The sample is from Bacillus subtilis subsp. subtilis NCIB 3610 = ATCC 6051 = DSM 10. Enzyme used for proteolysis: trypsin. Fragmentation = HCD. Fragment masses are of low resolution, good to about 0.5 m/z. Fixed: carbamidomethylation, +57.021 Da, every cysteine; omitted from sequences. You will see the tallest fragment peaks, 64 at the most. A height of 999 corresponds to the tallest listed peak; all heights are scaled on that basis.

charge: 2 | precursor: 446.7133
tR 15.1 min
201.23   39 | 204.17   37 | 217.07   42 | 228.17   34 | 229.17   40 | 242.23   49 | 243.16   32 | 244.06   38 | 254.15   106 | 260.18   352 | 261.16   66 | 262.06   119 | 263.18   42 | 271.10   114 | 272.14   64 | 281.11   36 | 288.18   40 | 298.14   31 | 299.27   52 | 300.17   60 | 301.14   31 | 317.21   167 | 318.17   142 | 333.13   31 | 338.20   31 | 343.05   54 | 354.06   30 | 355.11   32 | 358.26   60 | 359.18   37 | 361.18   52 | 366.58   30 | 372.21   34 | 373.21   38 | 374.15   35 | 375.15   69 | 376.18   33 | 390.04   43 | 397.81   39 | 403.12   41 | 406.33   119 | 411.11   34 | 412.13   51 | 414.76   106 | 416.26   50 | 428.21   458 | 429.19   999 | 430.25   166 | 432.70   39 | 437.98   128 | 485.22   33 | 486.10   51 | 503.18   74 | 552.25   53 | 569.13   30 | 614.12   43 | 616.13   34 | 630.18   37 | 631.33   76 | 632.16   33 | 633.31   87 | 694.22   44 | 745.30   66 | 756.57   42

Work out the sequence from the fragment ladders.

The neutral mass of the precursor (m/z 446.7133, 2+) is 891.412 Da.

y ions, from the C-terminus, starting at water plus a proton (19.018):
y2 260.18: +241.16 = a gap that could be K/Q + L/I
y3 375.15: +114.97 = D
y4 503.18: +128.03 = K/Q
y5 631.33: +128.15 = K/Q
y6 745.30: +113.97 = N
How far from the last y ion to MH+? 147.12 = possibly F, or M(+15.99)

From a start of one proton (1.007), the b ions read from the N-terminal end:
b2 262.06: +261.05 = a gap that could be C(+57.02) + T, or F + N, or M(+15.99) + N
b3 390.04: +127.98 = K/Q
b5 633.31: +243.27 = a gap that could be D + K/Q, or E + N, or G + W, or R + S
Interval from the last b ion to the full peptide (MH+ less H2O): 241.10 = a gap that could be K/Q + L/I

These steps get as far as [147.12]N(K/Q)(K/Q)D[241.16], leaving the gaps open.

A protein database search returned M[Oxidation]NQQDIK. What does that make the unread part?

- M[Oxidation]: calculated 147.035, observed 147.12
- IK: calculated 241.179, observed 241.16
The peptide's calculated mass is 891.412 Da.

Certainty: very high
Peak labels: 244.06 [b2-H2O]; 260.18 [y2]; 262.06 [b2]; 372.21 [b3-H2O]; 375.15 [y3]; 390.04 [b3]; 437.98 [precursor-H2O^2+]; 485.22 [y4-H2O]; 503.18 [y4]; 616.13 [b5-NH3]; 631.33 [y5]; 632.16 [y5 iso1]; 633.31 [b5]; 745.30 [y6]